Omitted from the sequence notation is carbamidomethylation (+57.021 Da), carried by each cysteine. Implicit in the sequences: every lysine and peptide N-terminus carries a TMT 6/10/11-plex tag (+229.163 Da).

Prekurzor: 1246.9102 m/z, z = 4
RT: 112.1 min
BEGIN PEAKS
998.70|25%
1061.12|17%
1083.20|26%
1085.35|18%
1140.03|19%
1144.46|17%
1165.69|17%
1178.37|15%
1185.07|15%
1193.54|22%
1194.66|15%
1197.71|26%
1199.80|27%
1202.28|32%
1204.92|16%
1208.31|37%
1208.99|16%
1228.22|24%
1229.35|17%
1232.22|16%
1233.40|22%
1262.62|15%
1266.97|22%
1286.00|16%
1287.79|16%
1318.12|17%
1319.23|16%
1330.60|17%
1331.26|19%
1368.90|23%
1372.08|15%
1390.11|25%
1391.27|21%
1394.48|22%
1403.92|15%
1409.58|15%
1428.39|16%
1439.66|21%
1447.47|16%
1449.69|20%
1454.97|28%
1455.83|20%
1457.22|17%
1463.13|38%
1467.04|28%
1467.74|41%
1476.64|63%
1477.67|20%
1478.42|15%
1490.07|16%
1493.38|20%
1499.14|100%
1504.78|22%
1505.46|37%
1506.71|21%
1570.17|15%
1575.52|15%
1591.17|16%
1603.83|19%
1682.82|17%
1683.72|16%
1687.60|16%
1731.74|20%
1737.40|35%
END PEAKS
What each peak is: nothing assigned
Suggested sequence: no peptide assigned

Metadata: The sample was sourced from Homo sapiens. The study examines how short (3 h) amino acid withdrawal remodels the phosphoproteome of cytosolic and nuclear fractions of HEK293T cells. Fractionated samples from fed and starved cells were combined by TMT labelling, enriched for phosphopeptides and split into high-pH fractions. Recorded for this sample: strain: HEK293T; material: cells; extract: phosphopeptide enrichment (Fe-NTA); fraction: 5. Digestion enzyme: trypsin. Fragment spectra were generated by CID and measured on Orbitrap Fusion Lumos. Fragment masses are of low resolution, good to about 0.5 m/z.